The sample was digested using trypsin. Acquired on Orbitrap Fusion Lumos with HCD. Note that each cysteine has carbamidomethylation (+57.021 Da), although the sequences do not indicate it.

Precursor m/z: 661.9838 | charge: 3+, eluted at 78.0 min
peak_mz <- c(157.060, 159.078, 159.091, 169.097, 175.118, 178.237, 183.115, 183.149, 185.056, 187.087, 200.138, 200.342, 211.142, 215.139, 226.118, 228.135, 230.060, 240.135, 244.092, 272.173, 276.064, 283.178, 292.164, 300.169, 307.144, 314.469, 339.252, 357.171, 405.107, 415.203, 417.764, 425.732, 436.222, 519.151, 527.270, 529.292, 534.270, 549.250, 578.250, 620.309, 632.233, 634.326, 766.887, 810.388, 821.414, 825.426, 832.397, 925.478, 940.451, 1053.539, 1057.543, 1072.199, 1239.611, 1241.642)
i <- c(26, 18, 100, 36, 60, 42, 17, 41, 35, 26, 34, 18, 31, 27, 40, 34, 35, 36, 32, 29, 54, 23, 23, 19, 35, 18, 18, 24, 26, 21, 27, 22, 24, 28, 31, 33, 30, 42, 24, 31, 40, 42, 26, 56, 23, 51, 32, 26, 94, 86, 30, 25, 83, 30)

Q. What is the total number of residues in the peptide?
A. A total of 15 residues.

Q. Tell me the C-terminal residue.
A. The residue is lysine (K).

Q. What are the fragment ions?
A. W immonium (159.091); b2 (276.064); y2 (307.144); b3 (405.107); b4 (519.151); y8^2 (527.270); y4 (534.270); y9^2 (620.309); b5 (632.233); y6 (825.426); y7 (940.451); y8 (1053.539); y9 (1239.611)

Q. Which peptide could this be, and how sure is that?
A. CDENILWLDYKNICK 99%

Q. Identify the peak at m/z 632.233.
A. The m/z 632.233 peak is b5, meaning the first 5 residues (CDENI), charge 1+.